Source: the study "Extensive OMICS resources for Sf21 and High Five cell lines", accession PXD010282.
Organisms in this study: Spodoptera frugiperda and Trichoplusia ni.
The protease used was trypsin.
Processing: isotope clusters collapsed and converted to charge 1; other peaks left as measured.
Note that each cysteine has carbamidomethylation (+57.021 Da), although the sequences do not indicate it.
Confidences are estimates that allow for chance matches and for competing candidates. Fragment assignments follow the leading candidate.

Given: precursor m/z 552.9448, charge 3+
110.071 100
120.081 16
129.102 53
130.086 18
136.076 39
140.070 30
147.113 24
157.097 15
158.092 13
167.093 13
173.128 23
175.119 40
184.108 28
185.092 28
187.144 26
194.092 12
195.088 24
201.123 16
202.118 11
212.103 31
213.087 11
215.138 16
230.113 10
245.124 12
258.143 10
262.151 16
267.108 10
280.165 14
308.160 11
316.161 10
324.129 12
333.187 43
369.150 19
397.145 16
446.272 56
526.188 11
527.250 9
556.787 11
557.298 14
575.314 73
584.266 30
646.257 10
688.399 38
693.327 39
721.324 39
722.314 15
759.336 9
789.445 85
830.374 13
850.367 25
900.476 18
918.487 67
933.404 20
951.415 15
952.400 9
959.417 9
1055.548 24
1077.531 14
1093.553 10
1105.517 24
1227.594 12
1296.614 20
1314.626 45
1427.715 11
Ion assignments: {"175.119": "y1", "262.151": "y2", "333.187": "y3", "446.272": "y4", "575.314": "y5", "688.399": "y6", "789.445": "y7", "918.487": "y8", "1055.548": "y9", "556.787": "y10++", "1227.594": "y11", "1314.626": "y12", "1427.715": "y13", "230.113": "b2", "158.092": "y1-NH3", "245.124": "y2-NH3", "316.161": "y3-NH3", "557.298": "y5-H2O", "900.476": "y8-H2O", "1296.614": "y12-H2O", "212.103": "b2-H2O", "213.087": "b2-NH3", "527.250": "b5-H2O", "584.266": "b6-H2O", "721.324": "b7-H2O", "722.314": "b7-NH3", "850.367": "b8-H2O", "951.415": "b9-H2O", "952.400": "b9-NH3", "202.118": "a2", "167.093": "internal-GH-CO", "173.128": "internal-IS-CO", "187.144": "internal-TI-CO", "195.088": "internal-GH", "201.123": "internal-IS", "215.138": "internal-TI", "267.108": "internal-HE", "324.129": "internal-GHE", "397.145": "internal-SDGH", "110.071": "imm(H)"}
Match: QTISDGHETIEIASR
ID confidence: very high, 99%
Precursor mass error: +0.7 ppm
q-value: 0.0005
Precursor neutral mass: 1655.813 Da
Residues whose order the peaks leave open: Q1-T2